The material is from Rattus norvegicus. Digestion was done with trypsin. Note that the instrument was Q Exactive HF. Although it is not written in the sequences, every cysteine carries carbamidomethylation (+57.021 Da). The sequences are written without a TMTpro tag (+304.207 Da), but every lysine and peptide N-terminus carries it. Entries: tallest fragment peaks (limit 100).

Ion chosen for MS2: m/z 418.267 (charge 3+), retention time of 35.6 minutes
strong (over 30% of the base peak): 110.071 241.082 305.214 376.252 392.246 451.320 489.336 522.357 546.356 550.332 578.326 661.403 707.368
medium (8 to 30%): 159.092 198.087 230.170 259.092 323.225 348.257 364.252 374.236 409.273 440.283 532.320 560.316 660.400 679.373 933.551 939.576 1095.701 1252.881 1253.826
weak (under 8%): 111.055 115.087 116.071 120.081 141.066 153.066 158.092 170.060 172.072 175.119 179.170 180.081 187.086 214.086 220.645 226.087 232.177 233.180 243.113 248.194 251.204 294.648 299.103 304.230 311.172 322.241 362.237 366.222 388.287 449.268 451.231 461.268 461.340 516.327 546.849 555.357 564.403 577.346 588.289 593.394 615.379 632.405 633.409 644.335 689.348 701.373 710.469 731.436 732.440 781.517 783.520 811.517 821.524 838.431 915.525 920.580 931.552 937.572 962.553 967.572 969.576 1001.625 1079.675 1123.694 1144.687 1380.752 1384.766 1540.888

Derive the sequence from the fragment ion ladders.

At charge 3+, a precursor m/z of 418.267 gives a neutral mass of 1251.779 Da.

Reading from the C-terminal end, the y series starts at water plus a proton (19.018):
y1 451.320: +432.302 = K(+304.21)
y2 522.357: +71.037 = A
y3 593.394: +71.037 = A
Step from the final y ion to the whole peptide (MH+): 659.39 = a gap (residues unknown)

b series from the N-terminal end, starting value H+ (1.007):
b1 376.252: +375.245 = A with the terminal +304.21
b2 489.336: +113.084 = L/I
b3 546.356: +57.020 = G
b4 660.400: +114.044 = N
b5 731.436: +71.036 = A
Final b -> MH+ less water: 503.34 = a gap consistent with A + K(+304.21)

Match = AIGNAAK, mass (calc.) = 1251.780 Da. The steps do not tell L from I, so the letters chosen there are not shown by the ladders.

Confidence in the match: 0.99
Fragment ions: 305.21 -> whole tag, 348.26 -> a1, 376.25 -> b1, 451.32 -> y1, 461.34 -> a2, 489.34 -> b2, 522.36 -> y2, 546.36 -> b3, 593.39 -> y3, 632.41 -> a4, 660.40 -> b4, 731.44 -> b5